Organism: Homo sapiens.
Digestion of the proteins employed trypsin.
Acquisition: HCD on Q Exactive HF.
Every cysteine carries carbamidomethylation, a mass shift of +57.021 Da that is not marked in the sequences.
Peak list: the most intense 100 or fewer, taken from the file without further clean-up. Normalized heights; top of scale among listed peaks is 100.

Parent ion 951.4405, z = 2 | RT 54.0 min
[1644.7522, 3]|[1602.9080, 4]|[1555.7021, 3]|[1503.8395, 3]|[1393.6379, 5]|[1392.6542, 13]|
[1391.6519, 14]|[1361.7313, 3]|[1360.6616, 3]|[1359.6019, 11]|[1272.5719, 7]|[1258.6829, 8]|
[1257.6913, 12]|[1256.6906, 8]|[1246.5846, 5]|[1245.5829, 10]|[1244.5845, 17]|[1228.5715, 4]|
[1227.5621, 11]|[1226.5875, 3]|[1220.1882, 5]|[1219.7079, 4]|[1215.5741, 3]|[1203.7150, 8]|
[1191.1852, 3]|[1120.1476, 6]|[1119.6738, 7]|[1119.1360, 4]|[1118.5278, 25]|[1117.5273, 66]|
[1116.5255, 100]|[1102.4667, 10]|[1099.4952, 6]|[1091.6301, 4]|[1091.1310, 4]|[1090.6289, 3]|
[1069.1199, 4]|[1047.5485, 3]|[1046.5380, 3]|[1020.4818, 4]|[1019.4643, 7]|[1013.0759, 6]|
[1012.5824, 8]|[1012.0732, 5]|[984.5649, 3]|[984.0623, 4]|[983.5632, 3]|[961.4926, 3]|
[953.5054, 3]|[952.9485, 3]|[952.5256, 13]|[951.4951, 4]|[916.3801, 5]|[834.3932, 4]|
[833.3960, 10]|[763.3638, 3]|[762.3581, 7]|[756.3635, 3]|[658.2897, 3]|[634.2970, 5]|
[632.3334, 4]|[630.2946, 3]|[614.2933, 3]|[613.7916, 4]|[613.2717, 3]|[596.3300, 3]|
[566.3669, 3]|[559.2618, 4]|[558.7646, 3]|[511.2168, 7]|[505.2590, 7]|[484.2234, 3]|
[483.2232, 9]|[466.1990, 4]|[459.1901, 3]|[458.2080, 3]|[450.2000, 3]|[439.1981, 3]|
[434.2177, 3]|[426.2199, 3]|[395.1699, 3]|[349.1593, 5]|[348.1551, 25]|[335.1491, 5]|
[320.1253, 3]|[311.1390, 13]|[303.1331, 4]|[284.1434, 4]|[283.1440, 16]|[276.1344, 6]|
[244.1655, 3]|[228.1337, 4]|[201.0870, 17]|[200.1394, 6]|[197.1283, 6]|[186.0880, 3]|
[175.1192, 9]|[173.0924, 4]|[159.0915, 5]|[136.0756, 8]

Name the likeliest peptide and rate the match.
AEFYFQPWAQEAVCR
Estimated probability: 99%

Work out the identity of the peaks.
175.1192 → y_1
335.1491 → y_2
434.2177 → y_3
505.2590 → y_4
634.2970 → y_5
762.3581 → y_6
833.3960 → y_7
1019.4643 → y_8
1116.5255 → y_9
558.7646 → y_9^2
1244.5845 → y_10
1391.6519 → y_11
201.0870 → b_2
348.1551 → b_3
511.2168 → b_4
658.2897 → b_5
1099.4952 → y_9-NH3
1227.5621 → y_10-NH3
613.7916 → y_10-H2O^2
173.0924 → a_2
483.2232 → a_4
630.2946 → a_5
276.1344 → internal FQ
283.1440 → internal FY-CO
311.1390 → internal FY
439.1981 → internal YFQ
458.2080 → internal FYF
136.0756 → Y immonium
159.0915 → W immonium
349.1593 → b_3 isotope
484.2234 → a_4 isotope
559.2618 → y_9^2 isotope
614.2933 → y_10-H2O^2 isotope
763.3638 → y_6 isotope
834.3932 → y_7 isotope
1117.5273 → y_9 isotope
1118.5278 → y_9 2nd isotope
1228.5715 → y_10-NH3 isotope
1245.5829 → y_10 isotope
1246.5846 → y_10 2nd isotope
1392.6542 → y_11 isotope

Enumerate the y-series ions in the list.
y1, y2, y3, y4, y5, y6, y7, y8, y9, y10 and y11.

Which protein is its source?
SWI/SNF-related matrix-associated actin-dependent regulator of chromatin subfamily D member 1 (SMARCD1, Q96GM5), residues 479 to 493.

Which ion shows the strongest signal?
Assignment for m/z 1116.5255: y_9, i.e. the last 9 residues (PWAQEAVCR), charge 1+.

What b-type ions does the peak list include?
b2, b3, b4 and b5.